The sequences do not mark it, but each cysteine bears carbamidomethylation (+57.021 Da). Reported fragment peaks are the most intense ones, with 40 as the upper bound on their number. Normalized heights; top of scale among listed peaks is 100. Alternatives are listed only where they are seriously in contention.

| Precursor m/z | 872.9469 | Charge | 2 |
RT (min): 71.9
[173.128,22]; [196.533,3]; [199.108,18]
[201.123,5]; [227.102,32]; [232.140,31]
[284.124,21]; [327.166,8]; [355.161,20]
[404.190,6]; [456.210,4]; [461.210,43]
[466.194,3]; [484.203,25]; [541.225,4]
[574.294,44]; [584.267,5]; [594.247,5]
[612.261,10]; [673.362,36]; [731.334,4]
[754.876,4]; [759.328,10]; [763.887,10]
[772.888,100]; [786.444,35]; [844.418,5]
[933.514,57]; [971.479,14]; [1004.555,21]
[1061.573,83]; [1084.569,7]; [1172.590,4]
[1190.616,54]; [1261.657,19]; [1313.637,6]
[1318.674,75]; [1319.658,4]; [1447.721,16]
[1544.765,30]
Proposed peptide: SIPEGAEGAFLVIGGDGR [99%]
Calculated mass: 1743.8792 Da
Share of listed intensity explained: 89%
Cleavages seen: 14 of 17
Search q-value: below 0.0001
Protein match: Phosphoglucomutase (SMACR_04221, A0A8S8ZTC5)
Observed mass: 1743.879 Da
Specificity: one end was not made by the enzyme
Fragment matches: 232.14 -> y2 | 404.19 -> y4 | 461.21 -> y5 | 574.29 -> y6 | 673.36 -> y7 | 786.44 -> y8 | 933.51 -> y9 | 1004.56 -> y10 | 1061.57 -> y11 | 1190.62 -> y12 | 1261.66 -> y13 | 1318.67 -> y14 | 1447.72 -> y15 | 1544.77 -> y16 | 772.89 -> y16++ | 201.12 -> b2 | 763.89 -> y16-H2O++ | 173.13 -> a2 | 199.11 -> internal PE-CO | 227.10 -> internal PE | 284.12 -> internal PEG | 355.16 -> internal PEGA | 484.20 -> internal PEGAE | 541.23 -> internal PEGAEG

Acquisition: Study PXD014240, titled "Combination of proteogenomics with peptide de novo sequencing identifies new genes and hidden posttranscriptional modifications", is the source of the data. Taxonomy: Sordaria macrospora. Sample details: strain: R19027 (wild type); genotype: wild type; genome: PRJNA391581; material: mycelium; time: 7 days; medium: BMM liquid medium; method: trypsin digestion, pH 8. Protein cleavage by trypsin.